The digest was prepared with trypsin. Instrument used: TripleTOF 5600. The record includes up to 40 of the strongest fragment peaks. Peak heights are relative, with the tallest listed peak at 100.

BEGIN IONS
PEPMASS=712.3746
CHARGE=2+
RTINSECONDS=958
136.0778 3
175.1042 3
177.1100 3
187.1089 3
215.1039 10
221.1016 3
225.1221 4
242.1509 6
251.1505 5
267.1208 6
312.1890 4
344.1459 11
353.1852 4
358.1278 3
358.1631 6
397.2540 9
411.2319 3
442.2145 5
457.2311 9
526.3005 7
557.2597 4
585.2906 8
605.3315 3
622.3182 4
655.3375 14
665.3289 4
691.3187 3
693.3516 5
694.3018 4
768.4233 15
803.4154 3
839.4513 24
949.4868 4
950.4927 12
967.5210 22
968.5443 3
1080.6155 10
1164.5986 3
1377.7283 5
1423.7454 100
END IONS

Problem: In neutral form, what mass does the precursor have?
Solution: The expression (m/z − 1.00728) × 2 evaluates to 1422.735 Da.

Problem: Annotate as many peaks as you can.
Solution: y3+ (397.2540), y4+ (526.3005), y5+ (655.3375), y6+ (768.4233), y7+ (839.4513), y8+ (967.5210), y9+ (1080.6155), y10++ (605.3315), b2+ (215.1039), b3+ (344.1459), b4+ (457.2311), b5+ (585.2906), y7-H2O++ (411.2319), y8-NH3+ (950.4927), a2+ (187.1089), precursor+ (1423.7454), int. LQ (242.1509), int. HL (251.1505), int. DEL (358.1631)

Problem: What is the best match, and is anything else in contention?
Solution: VDELQALEEHLK
Posterior probability: 99%